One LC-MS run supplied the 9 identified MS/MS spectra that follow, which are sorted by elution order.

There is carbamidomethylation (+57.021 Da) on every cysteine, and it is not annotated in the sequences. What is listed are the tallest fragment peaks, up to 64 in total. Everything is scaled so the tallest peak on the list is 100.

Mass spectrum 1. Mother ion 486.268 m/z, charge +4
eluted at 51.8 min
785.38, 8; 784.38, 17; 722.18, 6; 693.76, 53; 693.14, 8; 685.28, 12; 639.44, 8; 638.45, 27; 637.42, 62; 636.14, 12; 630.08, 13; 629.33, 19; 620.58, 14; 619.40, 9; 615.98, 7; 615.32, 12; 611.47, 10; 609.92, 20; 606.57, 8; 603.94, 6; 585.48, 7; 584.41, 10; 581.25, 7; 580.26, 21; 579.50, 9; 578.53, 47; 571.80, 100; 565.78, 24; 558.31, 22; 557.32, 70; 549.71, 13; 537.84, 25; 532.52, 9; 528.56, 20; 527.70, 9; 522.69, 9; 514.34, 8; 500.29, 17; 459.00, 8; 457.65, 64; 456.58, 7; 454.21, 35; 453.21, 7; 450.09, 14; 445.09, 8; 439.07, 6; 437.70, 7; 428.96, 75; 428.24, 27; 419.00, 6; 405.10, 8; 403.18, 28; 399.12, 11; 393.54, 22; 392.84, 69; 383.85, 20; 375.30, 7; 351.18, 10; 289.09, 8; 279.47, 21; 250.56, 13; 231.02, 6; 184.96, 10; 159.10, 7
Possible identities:
1. DDTSRSIIRNVKGPVRE (secure)
Explained intensity: 36%
Residues whose order the peaks leave open: R5-I7, V15-E17
Ion assignments: y5 at 557.32, y7(2+) at 392.84, b12(2+) at 693.76, y3 at 403.18, y14(3+) at 537.84, y5 iso1 at 558.31, b10(2+) at 580.26, y16(3+) at 609.92, b11(2+) at 629.33, y4 at 500.29, y7 at 784.38, y8(2+) at 450.09, y6 at 685.28, y10(2+) at 584.41, b9(2+) at 522.69, y9(2+) at 527.70, b8(2+) at 445.09, y7 iso1 at 785.38, b2 at 231.02, b4 at 419.00, b13(2+) at 722.18

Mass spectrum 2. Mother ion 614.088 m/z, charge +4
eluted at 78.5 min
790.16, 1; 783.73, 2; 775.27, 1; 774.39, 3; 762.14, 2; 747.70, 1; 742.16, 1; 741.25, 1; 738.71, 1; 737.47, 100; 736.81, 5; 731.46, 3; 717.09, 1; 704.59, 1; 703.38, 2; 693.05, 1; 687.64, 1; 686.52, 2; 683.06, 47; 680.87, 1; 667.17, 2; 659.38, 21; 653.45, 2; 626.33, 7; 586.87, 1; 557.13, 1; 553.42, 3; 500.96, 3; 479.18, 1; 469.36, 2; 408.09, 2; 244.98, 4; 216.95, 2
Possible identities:
1. DEYAVTQLKEFEGKKLVNITK (probable)
Explained intensity: 80%
Residues whose order the peaks leave open: D1-E2, T6-E12, G13-K21
Ion assignments: y19(3+) at 737.47, y18(3+) at 683.06, y17(3+) at 659.38, y16(3+) at 626.33, b2 at 244.98, y9(2+) at 500.96, a2 at 216.95

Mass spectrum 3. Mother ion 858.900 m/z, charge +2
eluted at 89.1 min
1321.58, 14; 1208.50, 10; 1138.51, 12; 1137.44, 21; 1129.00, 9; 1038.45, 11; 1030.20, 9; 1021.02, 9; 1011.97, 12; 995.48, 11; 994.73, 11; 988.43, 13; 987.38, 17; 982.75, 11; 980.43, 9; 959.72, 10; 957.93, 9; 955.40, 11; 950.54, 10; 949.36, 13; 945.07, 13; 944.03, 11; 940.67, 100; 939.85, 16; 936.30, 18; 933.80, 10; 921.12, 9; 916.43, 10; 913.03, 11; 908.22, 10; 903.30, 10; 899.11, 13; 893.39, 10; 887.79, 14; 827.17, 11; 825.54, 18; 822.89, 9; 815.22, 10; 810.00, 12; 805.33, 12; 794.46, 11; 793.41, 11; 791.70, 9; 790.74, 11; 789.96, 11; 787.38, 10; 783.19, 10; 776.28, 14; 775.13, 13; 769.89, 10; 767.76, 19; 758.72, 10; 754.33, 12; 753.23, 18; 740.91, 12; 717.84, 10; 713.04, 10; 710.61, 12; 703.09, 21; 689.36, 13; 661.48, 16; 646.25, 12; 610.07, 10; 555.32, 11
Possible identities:
1. DDNHKPEMAVALTEF (probable)
Explained intensity: 11%
Residues whose order the peaks leave open: D1-A9, T13-F15
Ion assignments: b10 at 1137.44, b12 at 1321.58, b6-H2O at 689.36, b8-H2O at 949.36, b10 iso1 at 1138.51, b9 at 1038.45, b11 at 1208.50

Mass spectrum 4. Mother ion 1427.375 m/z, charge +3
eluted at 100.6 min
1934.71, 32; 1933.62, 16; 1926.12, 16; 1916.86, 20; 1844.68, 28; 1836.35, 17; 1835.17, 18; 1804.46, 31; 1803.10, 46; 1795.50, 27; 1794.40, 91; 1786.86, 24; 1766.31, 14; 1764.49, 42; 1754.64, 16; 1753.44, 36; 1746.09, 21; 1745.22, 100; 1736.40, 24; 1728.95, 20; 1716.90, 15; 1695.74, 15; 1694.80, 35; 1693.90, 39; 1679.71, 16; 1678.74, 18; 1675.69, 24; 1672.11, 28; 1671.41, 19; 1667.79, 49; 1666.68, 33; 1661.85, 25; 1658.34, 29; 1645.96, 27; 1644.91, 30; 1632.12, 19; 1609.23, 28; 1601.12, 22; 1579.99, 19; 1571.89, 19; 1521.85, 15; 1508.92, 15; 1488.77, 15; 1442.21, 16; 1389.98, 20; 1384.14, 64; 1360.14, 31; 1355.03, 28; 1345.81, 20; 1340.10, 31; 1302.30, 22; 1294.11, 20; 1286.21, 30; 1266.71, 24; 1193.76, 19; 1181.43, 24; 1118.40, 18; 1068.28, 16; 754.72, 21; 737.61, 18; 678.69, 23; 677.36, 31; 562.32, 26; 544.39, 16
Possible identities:
1. DAPMYVVGVNEEKFNPSEKVISNASCTTNCLAPLAKVIN (probable)
Explained intensity: 18%
Residues whose order the peaks leave open: D1-M4, Y5-V6, V7-E12, K13-N15, P16-K19, V20-A24, S25-C30, L31-A32, P33-L34, A35-N39
Ion assignments: b15 at 1693.90, b15 iso1 at 1694.80, b6 at 677.36, b30(2+) at 1672.11, y15 at 1661.85, b15-H2O at 1675.69, y7 at 754.72, y18-NH3 at 1916.86, y24(2+) at 1294.11, y5 at 544.39, y35(2+) at 1933.62, b19(2+) at 1068.28, y27(2+) at 1488.77

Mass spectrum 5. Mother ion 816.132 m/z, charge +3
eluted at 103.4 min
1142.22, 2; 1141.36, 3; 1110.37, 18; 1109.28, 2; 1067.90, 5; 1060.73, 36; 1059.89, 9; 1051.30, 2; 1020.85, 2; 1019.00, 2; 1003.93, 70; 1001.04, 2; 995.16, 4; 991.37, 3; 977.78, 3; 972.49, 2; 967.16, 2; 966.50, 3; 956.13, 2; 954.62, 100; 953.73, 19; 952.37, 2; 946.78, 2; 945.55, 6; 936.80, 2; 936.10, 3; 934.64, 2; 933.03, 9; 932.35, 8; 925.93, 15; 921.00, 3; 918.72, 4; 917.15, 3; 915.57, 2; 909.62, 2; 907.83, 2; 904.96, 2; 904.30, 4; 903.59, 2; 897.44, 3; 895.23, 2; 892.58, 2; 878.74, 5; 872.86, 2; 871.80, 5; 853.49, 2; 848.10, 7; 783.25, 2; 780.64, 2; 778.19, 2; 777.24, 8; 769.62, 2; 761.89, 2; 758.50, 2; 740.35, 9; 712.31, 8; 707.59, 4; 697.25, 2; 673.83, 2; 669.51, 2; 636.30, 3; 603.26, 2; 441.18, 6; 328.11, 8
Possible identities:
1. DIVLVGGSTRIPKVQRLVSDFF (secure)
Explained intensity: 37%
Residues whose order the peaks leave open: D1-I2, G7-S8, T9-K13, V14-V18, S19-D20
Ion assignments: y18(2+) at 1003.93, y17(2+) at 953.73, y9 at 1110.37, y16(2+) at 925.93, y20(3+) at 740.35, y19(2+) at 1059.89, b20(3+) at 712.31, b3 at 328.11, b4 at 441.18, b18(2+) at 966.50, b21(2+) at 1141.36, y14(2+) at 853.49

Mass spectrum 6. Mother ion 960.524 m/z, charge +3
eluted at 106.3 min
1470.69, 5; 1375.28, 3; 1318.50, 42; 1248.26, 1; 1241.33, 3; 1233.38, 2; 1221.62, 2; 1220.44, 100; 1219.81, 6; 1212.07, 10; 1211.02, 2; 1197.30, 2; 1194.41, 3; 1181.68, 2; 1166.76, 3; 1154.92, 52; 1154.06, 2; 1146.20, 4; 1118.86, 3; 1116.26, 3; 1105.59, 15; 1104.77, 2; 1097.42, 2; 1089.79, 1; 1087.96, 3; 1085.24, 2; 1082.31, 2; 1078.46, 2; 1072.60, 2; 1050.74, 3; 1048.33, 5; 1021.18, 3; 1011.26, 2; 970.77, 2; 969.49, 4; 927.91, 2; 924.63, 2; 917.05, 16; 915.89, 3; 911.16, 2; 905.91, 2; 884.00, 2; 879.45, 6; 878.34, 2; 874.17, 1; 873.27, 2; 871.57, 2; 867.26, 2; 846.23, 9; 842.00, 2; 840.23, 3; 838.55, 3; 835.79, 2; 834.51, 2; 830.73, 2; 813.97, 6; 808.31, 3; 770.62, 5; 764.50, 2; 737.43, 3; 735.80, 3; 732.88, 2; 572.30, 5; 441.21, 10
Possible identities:
1. DLAVNGSSIKGQNGEPALKSEIVMPVLL (probable)
Explained intensity: 62%
Residues whose order the peaks leave open: D1-V4, N5-E15, P16-V23
Ion assignments: b24(2+) at 1220.44, b23(2+) at 1154.92, b26(2+) at 1318.50, b27(3+) at 917.05, y4 at 441.21, b24-NH3(2+) at 1212.07, b25(3+) at 846.23, b15 at 1470.69, y5 at 572.30, y24(2+) at 1241.33

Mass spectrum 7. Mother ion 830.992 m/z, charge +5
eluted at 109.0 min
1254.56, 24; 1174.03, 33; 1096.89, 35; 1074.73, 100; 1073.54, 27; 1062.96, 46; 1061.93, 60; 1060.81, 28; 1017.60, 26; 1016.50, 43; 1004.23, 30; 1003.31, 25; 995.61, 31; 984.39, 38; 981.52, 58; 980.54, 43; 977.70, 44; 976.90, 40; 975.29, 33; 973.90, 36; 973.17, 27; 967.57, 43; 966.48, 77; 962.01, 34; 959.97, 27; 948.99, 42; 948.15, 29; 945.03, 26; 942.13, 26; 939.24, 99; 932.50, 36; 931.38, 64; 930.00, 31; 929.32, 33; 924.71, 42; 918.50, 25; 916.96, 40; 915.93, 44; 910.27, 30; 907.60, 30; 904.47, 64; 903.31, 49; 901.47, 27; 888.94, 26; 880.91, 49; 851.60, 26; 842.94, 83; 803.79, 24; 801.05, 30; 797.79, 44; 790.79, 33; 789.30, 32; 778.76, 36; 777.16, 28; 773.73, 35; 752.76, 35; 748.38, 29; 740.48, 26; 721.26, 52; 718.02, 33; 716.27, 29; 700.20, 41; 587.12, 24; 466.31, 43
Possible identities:
1. DHCAKKLLPWMDGMFEADEAYFKIHGEPLFSSHML (probable)
Explained intensity: 25%
Residues whose order the peaks leave open: D1-K6, P9-M11, D12-F15, E19-I24, H25-E27, P28-L29, F30-L35
Ion assignments: b8 at 966.48, y8 at 931.38, y6 at 721.26, b15(2+) at 915.93, b8 iso1 at 967.57, b16(2+) at 980.54, y24(3+) at 924.71, y8 iso1 at 932.50, y19(2+) at 1096.89, b18(3+) at 716.27, b12(2+) or y13(2+) at 748.38, y18(2+) at 1060.81, b18(2+) at 1073.54, b6 at 740.48, y17(2+) at 1003.31, y11 at 1254.56

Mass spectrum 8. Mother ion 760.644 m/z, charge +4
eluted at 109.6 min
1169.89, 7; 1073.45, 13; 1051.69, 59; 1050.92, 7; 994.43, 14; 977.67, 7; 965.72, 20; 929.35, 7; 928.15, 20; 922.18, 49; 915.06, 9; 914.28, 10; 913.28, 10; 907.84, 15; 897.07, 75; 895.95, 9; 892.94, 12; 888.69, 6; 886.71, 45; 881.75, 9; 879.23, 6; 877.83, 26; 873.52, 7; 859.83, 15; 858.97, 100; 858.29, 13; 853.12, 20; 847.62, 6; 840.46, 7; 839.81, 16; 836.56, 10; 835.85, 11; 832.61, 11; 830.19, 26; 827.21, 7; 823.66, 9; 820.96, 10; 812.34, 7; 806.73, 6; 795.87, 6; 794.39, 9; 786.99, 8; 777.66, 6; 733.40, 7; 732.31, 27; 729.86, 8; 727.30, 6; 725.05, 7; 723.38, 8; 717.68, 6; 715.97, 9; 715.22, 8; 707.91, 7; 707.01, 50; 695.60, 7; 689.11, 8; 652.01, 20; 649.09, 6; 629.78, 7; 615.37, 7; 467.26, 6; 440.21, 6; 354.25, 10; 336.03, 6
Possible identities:
1. DTHLGGEDFDVALVRHIVETFKKNEGL (probable)
Explained intensity: 7%
Residues whose order the peaks leave open: D1-H3, G6-D10, V11-L13, V14-H16, I17-L27
Ion assignments: y17(3+) at 652.01, y22(3+) at 839.81, y14(2+) at 835.85, b3 at 354.25, b16(2+) at 881.75, b4 at 467.26

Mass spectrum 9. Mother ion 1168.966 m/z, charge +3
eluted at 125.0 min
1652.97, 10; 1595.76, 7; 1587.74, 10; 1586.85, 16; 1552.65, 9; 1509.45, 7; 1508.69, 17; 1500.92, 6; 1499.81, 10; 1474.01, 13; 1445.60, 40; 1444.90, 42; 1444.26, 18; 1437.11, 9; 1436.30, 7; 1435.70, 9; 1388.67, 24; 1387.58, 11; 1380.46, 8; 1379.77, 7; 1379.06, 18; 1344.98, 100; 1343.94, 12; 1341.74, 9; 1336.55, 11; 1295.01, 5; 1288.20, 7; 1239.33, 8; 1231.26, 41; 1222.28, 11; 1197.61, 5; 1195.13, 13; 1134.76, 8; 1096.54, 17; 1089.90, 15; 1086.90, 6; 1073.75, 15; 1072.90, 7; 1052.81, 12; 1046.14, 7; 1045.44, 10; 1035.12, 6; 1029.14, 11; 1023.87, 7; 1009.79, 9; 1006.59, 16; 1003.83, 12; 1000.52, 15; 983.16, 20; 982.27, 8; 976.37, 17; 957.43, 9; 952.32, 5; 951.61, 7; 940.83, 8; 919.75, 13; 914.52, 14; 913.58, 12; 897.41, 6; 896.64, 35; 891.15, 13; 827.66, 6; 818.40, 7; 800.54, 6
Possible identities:
1. DAIKPTLMQTLEGTPALVHAGPFANISIGASSILA (probable)
Explained intensity: 20%
Residues whose order the peaks leave open: D1-E12, G13-T14, P15-A16, H19-A24, N25-I26, S27-I28, G29-A30, S31-A35
Ion assignments: b26(3+) at 896.64, b28(2+) at 1444.26, b30(2+) at 1508.69, y19(2+) at 919.75, b17(2+) at 891.15, y10-H2O at 913.58, y21(2+) at 1003.83, b14 at 1499.81, y11 at 1045.44, b12 at 1341.74, b18(2+) at 940.83, y9 at 818.40, b14 iso1 at 1500.92, y9-H2O at 800.54

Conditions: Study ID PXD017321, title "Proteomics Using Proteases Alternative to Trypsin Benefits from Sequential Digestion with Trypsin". Species of origin: Schizosaccharomyces pombe OY26. Conditions of this sample: strain: oy26; material: whole cell lysate; extract: in-gel digest with AspN. Digestion: Asp-N. Instrument = LTQ Orbitrap Elite; fragmentation = CID. Low-resolution MS/MS; allow 0.5 m/z on fragment masses.